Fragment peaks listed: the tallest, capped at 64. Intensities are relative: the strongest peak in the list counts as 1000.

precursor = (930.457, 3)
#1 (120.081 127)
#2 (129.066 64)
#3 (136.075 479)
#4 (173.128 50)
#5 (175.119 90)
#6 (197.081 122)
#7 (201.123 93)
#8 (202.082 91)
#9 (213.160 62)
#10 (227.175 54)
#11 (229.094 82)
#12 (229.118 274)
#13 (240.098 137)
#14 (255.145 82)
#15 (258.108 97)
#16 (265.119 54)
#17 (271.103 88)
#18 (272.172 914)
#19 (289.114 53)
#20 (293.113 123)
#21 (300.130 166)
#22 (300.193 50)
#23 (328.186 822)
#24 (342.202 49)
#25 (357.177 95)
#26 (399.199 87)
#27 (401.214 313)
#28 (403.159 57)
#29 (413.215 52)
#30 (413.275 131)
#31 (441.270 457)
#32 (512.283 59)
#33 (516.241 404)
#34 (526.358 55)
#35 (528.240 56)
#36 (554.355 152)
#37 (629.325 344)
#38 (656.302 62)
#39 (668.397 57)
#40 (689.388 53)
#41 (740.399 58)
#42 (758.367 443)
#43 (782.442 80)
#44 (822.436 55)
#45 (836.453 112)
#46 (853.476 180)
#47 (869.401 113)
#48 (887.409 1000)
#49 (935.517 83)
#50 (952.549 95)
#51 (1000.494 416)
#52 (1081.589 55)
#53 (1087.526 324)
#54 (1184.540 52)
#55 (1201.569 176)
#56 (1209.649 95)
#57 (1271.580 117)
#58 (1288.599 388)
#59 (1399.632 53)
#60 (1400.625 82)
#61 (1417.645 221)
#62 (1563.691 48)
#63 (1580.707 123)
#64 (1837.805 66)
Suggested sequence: IDVLINNAVEQYESNSIEEIDEPR, probability 0.99
Mods: none; Calculated monoisotopic mass: 2788.3403 Da; Share of listed intensity explained: 93%; Bond coverage: 22 of 23; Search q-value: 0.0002; Protein match: 3-oxoacyl-[acyl-carrier-protein] reductase (HID58_042886, A0ABQ8BGB3); Position in protein: 127-150; Residues the ladder does not order: I1-D2
Ions assigned:
ion	m/z
y7+	887.409
y2+	272.172
b3+	328.186
imm Y	136.075
b4+	441.270
y6+	758.367
y8+	1000.494
y4+	516.241
y11+	1288.599
y5+	629.325
y9+	1087.526
y3+	401.214
b2+	229.118
y12+	1417.645
b8+	853.476
y10+	1201.569
int NNA	300.130
b5+	554.355
int EQ-H2O	240.098
a4+	413.275
int YE	293.113
y13+	1580.707
y11-NH3+	1271.580
y7-H2O+	869.401
b8-NH3+	836.453
int EQ	258.108
b9+	952.549
int VEQ	357.177
b11+	1209.649
a2+	201.123
int SN	202.082
y1+	175.119
int SNS-H2O	271.103
int NNAV	399.199
b9-NH3+	935.517
int NN	229.094
y12-NH3+	1400.625
y2-NH3+	255.145
b7+	782.442
y15+	1837.805
int VL	213.160
b6+	668.397
a5+	526.358
b10+	1081.589
int YE-CO	265.119
int LI	227.175
y12-H2O+	1399.632
int SNS	289.114
y10-NH3+	1184.540
int INNA	413.215
a3+	300.193
y13-NH3+	1563.691

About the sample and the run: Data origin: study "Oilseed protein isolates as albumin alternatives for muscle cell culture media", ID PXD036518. Sample details: organism: Brassica napus; material: rapeseed protein isolate; extract: alkaline extraction, acid precipitation, soluble at pH 7.2, ultrafiltration 3 kDa. The protease used was trypsin. The spectra come from Orbitrap Exploris 480, and fragmentation was by HCD.